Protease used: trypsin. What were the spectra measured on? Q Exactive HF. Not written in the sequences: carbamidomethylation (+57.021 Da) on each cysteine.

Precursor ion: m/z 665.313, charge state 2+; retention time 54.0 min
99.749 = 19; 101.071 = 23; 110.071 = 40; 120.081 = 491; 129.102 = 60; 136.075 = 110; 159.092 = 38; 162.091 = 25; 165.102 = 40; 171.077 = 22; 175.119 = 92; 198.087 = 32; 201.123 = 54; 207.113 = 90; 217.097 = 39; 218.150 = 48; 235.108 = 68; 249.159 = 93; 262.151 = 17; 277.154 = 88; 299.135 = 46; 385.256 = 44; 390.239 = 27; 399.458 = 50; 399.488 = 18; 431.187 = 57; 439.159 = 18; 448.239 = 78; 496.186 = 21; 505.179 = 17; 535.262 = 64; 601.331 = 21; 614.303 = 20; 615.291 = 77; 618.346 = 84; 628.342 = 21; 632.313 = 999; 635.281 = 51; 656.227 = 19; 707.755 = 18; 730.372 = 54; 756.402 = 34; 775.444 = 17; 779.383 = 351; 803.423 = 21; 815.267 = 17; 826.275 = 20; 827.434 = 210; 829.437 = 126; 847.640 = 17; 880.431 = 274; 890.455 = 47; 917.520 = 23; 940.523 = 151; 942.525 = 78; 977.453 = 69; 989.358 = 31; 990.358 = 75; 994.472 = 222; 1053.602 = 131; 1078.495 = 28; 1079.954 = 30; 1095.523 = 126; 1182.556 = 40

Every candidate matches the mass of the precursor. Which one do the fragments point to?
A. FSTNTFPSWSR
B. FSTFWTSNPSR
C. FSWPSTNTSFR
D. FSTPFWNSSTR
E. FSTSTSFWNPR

Candidate A.

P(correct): 99%
Peak annotations:
mz,ion
120.081,Imm-F
159.092,Imm-W
175.119,y(1)+
207.113,a(2)+
217.097,b(2)-H2O+
235.108,b(2)+
262.151,y(2)+
535.262,y(4)+
614.303,y(5)-H2O+
615.291,y(5)-NH3+
632.313,y(5)+
779.383,y(6)+
880.431,y(7)+
977.453,y(8)-NH3+
994.472,y(8)+
1078.495,y(9)-NH3+
1095.523,y(9)+
1182.556,y(10)+
Further peaks fit a co-eluting peptide: LYLIAQNEPLR, 2+, precursor 665.38. Ions: b(2)+ 277.154, y(3)+ 385.256, b(3)+ 390.239, y(5)+ 628.342, y(6)+ 756.402, y(7)+ 827.434, y(8)+ 940.523, y(9)+ 1053.602